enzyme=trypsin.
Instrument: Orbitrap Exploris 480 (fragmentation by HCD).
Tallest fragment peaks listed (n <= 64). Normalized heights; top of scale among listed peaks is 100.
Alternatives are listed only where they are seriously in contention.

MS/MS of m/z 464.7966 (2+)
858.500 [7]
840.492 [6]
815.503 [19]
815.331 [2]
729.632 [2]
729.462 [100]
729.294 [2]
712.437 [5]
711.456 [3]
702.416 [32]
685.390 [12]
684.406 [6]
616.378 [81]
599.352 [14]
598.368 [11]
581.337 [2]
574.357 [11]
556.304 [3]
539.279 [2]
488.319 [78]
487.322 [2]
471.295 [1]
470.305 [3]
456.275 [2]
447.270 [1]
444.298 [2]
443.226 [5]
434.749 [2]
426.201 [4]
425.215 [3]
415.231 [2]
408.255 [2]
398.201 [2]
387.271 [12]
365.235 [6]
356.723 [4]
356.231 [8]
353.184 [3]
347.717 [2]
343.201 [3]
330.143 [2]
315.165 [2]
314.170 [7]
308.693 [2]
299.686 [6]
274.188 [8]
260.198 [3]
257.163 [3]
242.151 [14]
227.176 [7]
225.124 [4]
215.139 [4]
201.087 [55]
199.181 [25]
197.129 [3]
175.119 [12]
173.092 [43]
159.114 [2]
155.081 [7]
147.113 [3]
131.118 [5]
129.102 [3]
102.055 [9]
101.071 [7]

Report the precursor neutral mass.
Taking the proton mass 1.00728 off the m/z and then multiplying by 2 gives 927.579 Da.

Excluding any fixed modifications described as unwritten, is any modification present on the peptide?
No, nothing to report.

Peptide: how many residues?
Its length is 8 residues.

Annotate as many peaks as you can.
y1 +K = 147.113, y2 +L = 260.198, y4 +NI = 487.322, y5 +S = 574.357, y6 +Q = 702.416, y7 +L = 815.503, y7++ = 408.255, b2 +IL = 227.176, b5 +QSN = 556.304, y1-H2O = 129.102, y6-H2O = 684.406, y6-NH3 = 685.390, y6-NH3++ = 343.201, b5-NH3 = 539.279, a2 = 199.181, immonium Q = 101.071

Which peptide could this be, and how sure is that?
ILQSNILK
Match confidence: near certain
Apparently also in the isolation window: AELQTLVR [z=2] - y1 = 175.119, b2 = 201.087, y2 = 274.188, b3 = 314.170, y3 = 387.271, y4 = 488.319, y5 = 616.378, y6 = 729.462